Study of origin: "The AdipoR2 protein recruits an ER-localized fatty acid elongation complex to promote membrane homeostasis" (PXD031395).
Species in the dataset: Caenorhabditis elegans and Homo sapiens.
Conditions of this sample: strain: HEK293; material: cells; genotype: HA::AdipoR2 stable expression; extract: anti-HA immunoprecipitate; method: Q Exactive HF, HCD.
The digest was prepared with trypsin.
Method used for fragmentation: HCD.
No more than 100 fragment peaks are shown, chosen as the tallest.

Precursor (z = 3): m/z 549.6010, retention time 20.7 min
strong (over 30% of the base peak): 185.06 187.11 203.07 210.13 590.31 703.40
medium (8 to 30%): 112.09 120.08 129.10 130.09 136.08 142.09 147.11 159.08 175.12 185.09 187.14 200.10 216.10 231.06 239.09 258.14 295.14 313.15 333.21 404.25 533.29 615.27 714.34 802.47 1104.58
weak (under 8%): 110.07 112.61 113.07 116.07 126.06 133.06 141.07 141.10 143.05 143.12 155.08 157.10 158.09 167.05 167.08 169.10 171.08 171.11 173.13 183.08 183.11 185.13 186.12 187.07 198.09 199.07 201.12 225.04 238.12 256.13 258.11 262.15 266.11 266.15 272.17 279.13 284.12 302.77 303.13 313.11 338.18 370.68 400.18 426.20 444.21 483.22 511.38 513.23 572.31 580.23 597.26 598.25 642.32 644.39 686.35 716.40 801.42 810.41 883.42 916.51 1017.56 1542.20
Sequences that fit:
1) DDPSQSTNVLGEAK[+58.0055]K (fair)
Peaks accounted for: 129.10 y1-H2O, 130.09 y1-NH3, 147.11 y1, 203.07 a2, 231.06 b2, 258.11 int(GEA), 258.14 y4-H2O^2+, 295.14 int(PSQ-H2O), 303.13 int(SQS), 313.15 int(PSQ), 333.21 y2, 400.18 int(PSQS), 404.25 y3, 444.21 int(GEAK[+58.0055]), 533.29 y4, 572.31 y5-H2O, 590.31 y5, 615.27 int(PSQSTN), 703.40 y6, 802.47 y7, 916.51 y8, 1017.56 y9, 1104.58 y10